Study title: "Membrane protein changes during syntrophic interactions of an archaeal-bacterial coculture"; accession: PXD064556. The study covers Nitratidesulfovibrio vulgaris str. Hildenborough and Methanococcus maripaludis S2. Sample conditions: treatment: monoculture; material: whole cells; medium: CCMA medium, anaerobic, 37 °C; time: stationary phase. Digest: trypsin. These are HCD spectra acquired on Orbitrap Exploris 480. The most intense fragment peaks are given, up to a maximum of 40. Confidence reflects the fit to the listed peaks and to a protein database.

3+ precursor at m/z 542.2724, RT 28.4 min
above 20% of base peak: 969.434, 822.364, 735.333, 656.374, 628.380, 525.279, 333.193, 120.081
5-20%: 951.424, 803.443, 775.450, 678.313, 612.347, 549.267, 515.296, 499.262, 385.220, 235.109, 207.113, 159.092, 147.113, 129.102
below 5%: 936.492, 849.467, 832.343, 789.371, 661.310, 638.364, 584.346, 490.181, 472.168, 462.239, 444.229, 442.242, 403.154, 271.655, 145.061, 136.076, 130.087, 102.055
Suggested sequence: RIDGTIFSGESEWK
Probability correct: 99%
Mods: none
Calculated mass: 1623.7893 Da
Matched intensity: 89%
Backbone bonds with an ion: 10 of 13
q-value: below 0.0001
Protein: DNA-directed RNA polymerase subunit beta (rpoB1, Q6LXI9)
Residues: 425-438
Protein's organism: Methanococcus maripaludis
Neutral mass: 1623.795 Da
Order not shown by the fragments: R1-D3, T5-I6
Peak identities: 147.113 = y1, 333.193 = y2, 462.239 = y3, 549.267 = y4, 678.313 = y5, 735.333 = y6, 822.364 = y7, 969.434 = y8, 385.220 = b3, 442.242 = b4, 656.374 = b6, 803.443 = b7, 129.102 = y1-H2O, 130.087 = y1-NH3, 444.229 = y3-H2O, 951.424 = y8-H2O, 525.279 = b5-H2O, 638.364 = b6-H2O, 628.380 = a6, 775.450 = a7, 145.061 = int SG, 207.113 = int FS-CO, 235.109 = int FS, 102.055 = E immonium, 120.081 = F immonium, 159.092 = W immonium